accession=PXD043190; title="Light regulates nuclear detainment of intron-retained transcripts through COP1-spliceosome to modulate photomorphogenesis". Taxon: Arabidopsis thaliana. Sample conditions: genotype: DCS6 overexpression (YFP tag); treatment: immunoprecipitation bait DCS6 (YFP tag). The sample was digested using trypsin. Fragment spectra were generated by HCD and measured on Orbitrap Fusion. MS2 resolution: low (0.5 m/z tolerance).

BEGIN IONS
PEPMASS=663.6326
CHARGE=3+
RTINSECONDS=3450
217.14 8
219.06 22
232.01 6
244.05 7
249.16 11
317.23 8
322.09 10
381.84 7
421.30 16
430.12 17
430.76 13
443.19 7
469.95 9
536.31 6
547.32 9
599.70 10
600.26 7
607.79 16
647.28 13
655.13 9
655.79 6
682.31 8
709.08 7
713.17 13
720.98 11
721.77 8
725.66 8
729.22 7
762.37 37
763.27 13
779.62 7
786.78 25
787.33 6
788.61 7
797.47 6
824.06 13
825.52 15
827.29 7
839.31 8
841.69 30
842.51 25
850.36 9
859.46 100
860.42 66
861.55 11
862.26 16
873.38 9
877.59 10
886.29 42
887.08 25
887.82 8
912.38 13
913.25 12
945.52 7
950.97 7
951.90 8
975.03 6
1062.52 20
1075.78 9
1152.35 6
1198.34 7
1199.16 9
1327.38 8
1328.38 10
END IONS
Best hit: SMAQMIEHSDPPEDVFR
Match probability: 99%
Competing matches: none
Mods: none
Chemical formula: C84H129N23O29S2
Calculated monoisotopic mass: 1987.8768 Da
Error: -0.4 ppm
Share of listed intensity explained: 49%
Bond coverage: 11 of 16
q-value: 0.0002
Precursor neutral mass: 1987.876 Da
Residues the ladder does not order: S1-M2, H8-D10, P12-E13, F16-R17
Annotation:
- b2, 219.06
- y2, 322.09
- y6++, 381.84
- y3, 421.30
- y4, 536.31
- y10++, 599.70
- y5-H2O, 647.28
- y12++, 720.98
- y6, 762.37
- y6 isotope, 763.27
- y13++, 786.78
- b15-H2O++, 825.52
- y14-H2O++, 841.69
- y14++, 850.36
- y7, 859.46
- y7 isotope, 860.42
- y15++, 886.29
- y11, 1327.38